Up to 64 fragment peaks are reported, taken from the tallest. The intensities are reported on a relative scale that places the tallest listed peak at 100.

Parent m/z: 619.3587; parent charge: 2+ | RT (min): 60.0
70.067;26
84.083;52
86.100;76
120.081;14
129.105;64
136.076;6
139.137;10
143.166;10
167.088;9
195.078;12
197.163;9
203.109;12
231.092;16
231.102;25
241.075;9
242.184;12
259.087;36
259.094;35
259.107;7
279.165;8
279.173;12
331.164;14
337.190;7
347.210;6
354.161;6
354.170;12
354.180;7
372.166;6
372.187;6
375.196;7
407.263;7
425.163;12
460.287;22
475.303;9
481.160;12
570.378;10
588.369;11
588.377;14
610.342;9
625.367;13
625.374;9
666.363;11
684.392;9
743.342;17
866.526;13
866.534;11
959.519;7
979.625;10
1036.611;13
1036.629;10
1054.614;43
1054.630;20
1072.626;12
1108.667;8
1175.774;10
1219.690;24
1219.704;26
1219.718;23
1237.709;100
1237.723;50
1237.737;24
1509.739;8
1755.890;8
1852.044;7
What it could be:
  EEILKAFKLF: 99%
Molecular formula: C61H96N12O15
Precursor mass error: -7.2 ppm
Share of listed intensity explained: 25%
Cleavages seen: 8 of 9
Residues whose order the peaks leave open: L4-K5
Fragment ions:
70.067;26 [?]
84.083;52 [?]
86.100;76 [?]
120.081;14 [imm(F)]
129.105;64 [?]
136.076;6 [?]
139.137;10 [?]
143.166;10 [?]
167.088;9 [?]
195.078;12 [?]
197.163;9 [?]
203.109;12 [?]
231.092;16 [?]
231.102;25 [a2]
241.075;9 [?]
242.184;12 [?]
259.087;36 [?]
259.094;35 [b2]
259.107;7 [?]
279.165;8 [?]
279.173;12 [y2]
331.164;14 [?]
337.190;7 [?]
347.210;6 [?]
354.161;6 [?]
354.170;12 [b3-H2O]
354.180;7 [?]
372.166;6 [?]
372.187;6 [?]
375.196;7 [?]
407.263;7 [y3]
425.163;12 [?]
460.287;22 [?]
475.303;9 [?]
481.160;12 [?]
570.378;10 [?]
588.369;11 [?]
588.377;14 [?]
610.342;9 [?]
625.367;13 [?]
625.374;9 [y5]
666.363;11 [?]
684.392;9 [b6]
743.342;17 [?]
866.526;13 [?]
866.534;11 [y7]
959.519;7 [?]
979.625;10 [y8]
1036.611;13 [?]
1036.629;10 [?]
1054.614;43 [?]
1054.630;20 [b9-H2O]
1072.626;12 [b9]
1108.667;8 [y9]
1175.774;10 [?]
1219.690;24 [?]
1219.704;26 [?]
1219.718;23 [?]
1237.709;100 [prec]
1237.723;50 [?]
1237.737;24 [?]
1509.739;8 [?]
1755.890;8 [?]
1852.044;7 [?]

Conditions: Sample origin: Homo sapiens. The sample: strain: LCL 721.220; material: B-lymphoblast cell line; genotype: HLA-B*44:02 with tapasin; extract: MHC class I immunoaffinity purified peptides, acid eluted; fraction: 2. Prep note: protease digestion skipped. For these measurements the instrument was TripleTOF 5600.